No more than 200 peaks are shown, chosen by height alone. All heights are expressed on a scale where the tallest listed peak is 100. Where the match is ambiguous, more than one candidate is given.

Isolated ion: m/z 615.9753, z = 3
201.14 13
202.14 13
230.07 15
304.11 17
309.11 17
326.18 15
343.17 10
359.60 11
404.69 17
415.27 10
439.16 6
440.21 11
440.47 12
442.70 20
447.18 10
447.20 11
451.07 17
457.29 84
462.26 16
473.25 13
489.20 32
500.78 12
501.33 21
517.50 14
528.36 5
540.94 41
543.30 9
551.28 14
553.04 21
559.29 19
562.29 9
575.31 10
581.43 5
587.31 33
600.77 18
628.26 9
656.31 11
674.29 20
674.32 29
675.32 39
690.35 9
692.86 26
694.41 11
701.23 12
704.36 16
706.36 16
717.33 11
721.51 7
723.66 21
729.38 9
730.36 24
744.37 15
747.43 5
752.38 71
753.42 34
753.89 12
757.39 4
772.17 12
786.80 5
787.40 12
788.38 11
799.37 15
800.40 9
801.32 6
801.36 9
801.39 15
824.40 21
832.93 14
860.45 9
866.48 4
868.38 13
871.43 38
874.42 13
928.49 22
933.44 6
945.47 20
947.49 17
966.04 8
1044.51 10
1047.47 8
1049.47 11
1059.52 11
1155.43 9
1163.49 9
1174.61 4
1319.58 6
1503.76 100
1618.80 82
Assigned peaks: y4 at 457.29, y8 at 945.47, y8^2 at 473.25, y9 +N at 1059.52, y13 at 1503.76, y13^2 at 752.38, y14 +D at 1618.80, b3 +NID at 343.17, b4 +P at 440.21, b6 +SF at 674.32, b7 +L at 787.40, y14-NH3^2 at 801.39, b6-H2O at 656.31, internal-PEFD at 489.20, internal-PSFLN at 559.29
Peptide call: NIDPSFLNPEFDPGRK (prob. 90%)
Formula: C83H124N22O26; Calculated mass: 1844.9057 Da; Explained intensity: 34%; Backbone bonds with an ion: 7 of 15; Organism: Caulobacter vibrioides; Measured neutral mass: 1844.904 Da

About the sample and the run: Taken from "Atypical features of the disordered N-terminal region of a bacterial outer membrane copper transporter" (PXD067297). Sample origin: Caulobacter vibrioides NA1000. Peptides were generated by digestion with trypsin. The data come from timsTOF Pro.